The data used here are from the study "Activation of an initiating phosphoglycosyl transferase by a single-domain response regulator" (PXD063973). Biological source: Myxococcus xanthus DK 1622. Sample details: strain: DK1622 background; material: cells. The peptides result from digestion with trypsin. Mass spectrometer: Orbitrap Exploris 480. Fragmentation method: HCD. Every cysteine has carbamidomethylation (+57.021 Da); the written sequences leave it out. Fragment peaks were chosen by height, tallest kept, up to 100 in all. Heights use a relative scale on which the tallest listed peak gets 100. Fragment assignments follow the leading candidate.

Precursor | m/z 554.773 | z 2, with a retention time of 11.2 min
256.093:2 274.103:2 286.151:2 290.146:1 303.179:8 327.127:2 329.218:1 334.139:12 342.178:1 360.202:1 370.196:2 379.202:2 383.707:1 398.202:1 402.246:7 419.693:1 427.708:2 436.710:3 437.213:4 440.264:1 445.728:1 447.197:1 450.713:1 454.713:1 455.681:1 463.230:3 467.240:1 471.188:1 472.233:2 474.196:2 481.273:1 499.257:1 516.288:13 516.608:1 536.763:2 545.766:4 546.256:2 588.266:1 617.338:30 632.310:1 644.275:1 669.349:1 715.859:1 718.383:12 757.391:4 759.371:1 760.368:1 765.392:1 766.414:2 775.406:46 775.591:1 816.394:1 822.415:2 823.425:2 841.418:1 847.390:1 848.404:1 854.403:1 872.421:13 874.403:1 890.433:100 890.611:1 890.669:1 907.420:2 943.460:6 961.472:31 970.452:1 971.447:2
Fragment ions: y2 +QR (303.179), y3 +V (402.246), y4 +N (516.288), y5 +T (617.338), y6 +T (718.383), y7 +G (775.406), y8 +D (890.433), y9 +A (961.472), b3 +FAD (334.139), y2-NH3 (286.151), y4-NH3 (499.257), y7-H2O (757.391), y7-H2O 2+ (379.202), y8-H2O (872.421), y9-H2O (943.460), y9-H2O 2+ (472.233), b5-H2O (474.196), parent-H2O 2+ (545.766), parent-NH3 2+ (546.256), internal-DGT-H2O (256.093), internal-DGT (274.103), internal-NVQ (342.178)
Assignment: FADGTTNVQR
Est. probability: 99%
Modified residues: none; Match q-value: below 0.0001; Protein match: AsmA family protein (MXAN_0182, Q1DFV8); Organism: Myxococcus xanthus; Residues whose order the peaks leave open: Q9-R10